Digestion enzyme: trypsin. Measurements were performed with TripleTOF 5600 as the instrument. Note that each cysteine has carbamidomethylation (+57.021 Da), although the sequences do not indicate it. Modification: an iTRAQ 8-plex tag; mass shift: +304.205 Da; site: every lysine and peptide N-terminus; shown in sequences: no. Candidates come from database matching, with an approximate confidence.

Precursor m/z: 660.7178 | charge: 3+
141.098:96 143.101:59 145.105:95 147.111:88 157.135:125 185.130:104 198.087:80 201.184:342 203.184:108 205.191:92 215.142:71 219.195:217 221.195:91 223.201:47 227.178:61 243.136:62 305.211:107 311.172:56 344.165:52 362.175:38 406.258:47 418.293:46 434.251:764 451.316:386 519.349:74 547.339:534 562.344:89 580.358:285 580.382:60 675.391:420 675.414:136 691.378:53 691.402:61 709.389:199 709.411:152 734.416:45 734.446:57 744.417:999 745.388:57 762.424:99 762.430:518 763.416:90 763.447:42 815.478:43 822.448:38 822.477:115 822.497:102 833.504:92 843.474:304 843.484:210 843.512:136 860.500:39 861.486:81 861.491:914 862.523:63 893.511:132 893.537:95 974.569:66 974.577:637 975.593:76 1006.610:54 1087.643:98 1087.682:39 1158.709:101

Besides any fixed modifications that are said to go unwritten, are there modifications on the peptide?
No, there is none to report.

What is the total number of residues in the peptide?
Length: 12 residues.

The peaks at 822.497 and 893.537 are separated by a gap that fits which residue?
The interval measures 71.040 and matches alanine (A), residue mass 71.037.

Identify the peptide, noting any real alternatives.
1) ELQSVILALEEK: very high, 99%

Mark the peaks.
internal-LA-CO 157.14, internal-LA 185.13, internal-LE 243.14, intact tag 305.21, a1 406.26, b1 434.25, y1 451.32, a2 519.35, b2 547.34, y2-H2O 562.34, y2 580.36, b3 675.39, y3-H2O 691.40, y3 709.41, b4-H2O 744.42, b4 762.43, y4 822.50, a5 833.50, b5-H2O 843.48, b5 861.49, y5 893.54, b6 974.58, y6 1006.61, b7 1087.68, b8 1158.71

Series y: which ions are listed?
y1, y2, y3, y4, y5 and y6.

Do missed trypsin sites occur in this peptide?
None were missed.